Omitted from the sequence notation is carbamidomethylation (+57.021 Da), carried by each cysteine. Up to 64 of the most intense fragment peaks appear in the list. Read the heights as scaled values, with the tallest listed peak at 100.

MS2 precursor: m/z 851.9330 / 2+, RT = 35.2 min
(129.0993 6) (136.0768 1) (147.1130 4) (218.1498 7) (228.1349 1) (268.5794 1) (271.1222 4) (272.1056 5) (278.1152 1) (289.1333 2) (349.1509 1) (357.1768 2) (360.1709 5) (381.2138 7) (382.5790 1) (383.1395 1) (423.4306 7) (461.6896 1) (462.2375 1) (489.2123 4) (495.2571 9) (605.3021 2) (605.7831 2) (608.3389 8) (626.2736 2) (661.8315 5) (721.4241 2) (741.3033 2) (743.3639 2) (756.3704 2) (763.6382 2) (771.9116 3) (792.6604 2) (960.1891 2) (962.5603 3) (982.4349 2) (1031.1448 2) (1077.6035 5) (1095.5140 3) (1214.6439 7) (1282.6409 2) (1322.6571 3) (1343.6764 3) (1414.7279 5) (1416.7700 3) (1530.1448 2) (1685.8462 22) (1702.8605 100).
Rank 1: CKAEHDQLLLNYAK, probability 99%
PTMs: only the fixed ones; Chemical formula: C74H119N21O23S; Calculated monoisotopic mass: 1701.8508 Da; Matched intensity: 77%; Cleavages seen: 12 of 13; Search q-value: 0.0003; Species: Homo sapiens; Observed mass: 1701.851 Da; Order not fixed by the main ion series: Q7-L8
Fragment annotation:
  136.0768 imm. Y
  147.1130 y1
  218.1498 y2
  271.1222 b2-H2O
  272.1056 b2-NH3
  289.1333 b2
  349.1509 internal NYA
  357.1768 internal DQL
  360.1709 b3
  381.2138 y3
  462.2375 internal LNYA
  489.2123 b4
  495.2571 y4
  608.3389 y5
  626.2736 b5
  661.8315 b11++
  721.4241 y6
  741.3033 b6
  743.3639 b12++
  771.9116 y13++
  962.5603 y8
  982.4349 b8
  1077.6035 y9
  1095.5140 b9
  1214.6439 y10
  1322.6571 b11
  1343.6764 y11
  1414.7279 y12
  1702.8605 parent

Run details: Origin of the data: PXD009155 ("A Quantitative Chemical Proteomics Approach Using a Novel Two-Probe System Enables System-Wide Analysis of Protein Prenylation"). The study's record names Homo sapiens and Mus musculus. For digestion, trypsin was used. The instrument in this experiment was Q Exactive.